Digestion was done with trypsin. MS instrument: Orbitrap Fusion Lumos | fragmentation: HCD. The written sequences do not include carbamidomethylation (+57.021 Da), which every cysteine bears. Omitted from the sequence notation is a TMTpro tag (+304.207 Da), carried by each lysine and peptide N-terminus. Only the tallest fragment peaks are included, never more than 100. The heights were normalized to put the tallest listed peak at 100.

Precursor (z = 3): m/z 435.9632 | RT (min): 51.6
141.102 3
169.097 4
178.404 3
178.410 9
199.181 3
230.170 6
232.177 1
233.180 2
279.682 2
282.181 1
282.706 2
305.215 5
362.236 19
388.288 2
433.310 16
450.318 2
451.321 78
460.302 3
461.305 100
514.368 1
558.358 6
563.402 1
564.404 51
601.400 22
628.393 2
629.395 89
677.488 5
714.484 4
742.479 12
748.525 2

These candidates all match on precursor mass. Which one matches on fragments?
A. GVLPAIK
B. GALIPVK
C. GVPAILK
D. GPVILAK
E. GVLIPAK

(C)

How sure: 0.99
Assigned peaks:
461.305 → b2+
629.395 → b4+
451.321 → y1+
564.404 → y2+
601.400 → a4+
362.236 → b1+
433.310 → a2+
742.479 → b5+
558.358 → b3+
677.488 → y3+
305.215 → cleaved tag
714.484 → a5+
169.097 → int. PA
141.102 → int. PA-CO
282.706 → y2++
748.525 → y4+
282.181 → int. PAI